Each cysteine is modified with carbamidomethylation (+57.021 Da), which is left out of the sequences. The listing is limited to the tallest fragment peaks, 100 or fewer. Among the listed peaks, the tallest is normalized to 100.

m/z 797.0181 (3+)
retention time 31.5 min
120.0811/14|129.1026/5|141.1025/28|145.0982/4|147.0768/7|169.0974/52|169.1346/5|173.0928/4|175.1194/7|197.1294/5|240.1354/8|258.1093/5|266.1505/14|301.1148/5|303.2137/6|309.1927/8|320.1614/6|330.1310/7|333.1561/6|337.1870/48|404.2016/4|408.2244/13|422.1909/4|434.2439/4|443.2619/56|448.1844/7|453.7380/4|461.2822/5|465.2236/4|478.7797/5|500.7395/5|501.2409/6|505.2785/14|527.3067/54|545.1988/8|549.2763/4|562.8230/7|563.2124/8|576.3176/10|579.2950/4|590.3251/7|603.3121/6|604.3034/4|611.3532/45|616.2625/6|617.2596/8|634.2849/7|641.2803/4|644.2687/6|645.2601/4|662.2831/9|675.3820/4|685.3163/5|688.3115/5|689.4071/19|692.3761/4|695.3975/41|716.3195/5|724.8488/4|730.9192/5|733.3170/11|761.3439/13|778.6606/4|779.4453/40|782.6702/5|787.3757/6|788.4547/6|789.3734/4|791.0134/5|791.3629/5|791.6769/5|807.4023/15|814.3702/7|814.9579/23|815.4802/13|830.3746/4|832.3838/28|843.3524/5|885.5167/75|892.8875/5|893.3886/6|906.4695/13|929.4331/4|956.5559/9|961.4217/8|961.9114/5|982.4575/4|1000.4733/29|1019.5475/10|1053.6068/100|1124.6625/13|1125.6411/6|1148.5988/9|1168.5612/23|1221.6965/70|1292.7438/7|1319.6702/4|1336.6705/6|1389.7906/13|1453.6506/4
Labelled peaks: -
Call: none found
Measured neutral mass: 2388.032 Da

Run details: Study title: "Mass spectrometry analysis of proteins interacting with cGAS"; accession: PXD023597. Sample origin: Homo sapiens. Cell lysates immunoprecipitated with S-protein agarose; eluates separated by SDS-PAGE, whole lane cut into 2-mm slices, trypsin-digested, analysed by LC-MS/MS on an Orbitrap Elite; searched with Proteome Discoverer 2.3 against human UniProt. Sample conditions: strain: HEK293A; material: cell lysate immunoprecipitate; extract: S-protein agarose pull-down, SDS-PAGE gel slices, trypsin digest. Proteolytic enzyme: trypsin. Run on LTQ Orbitrap Elite, fragmented with HCD.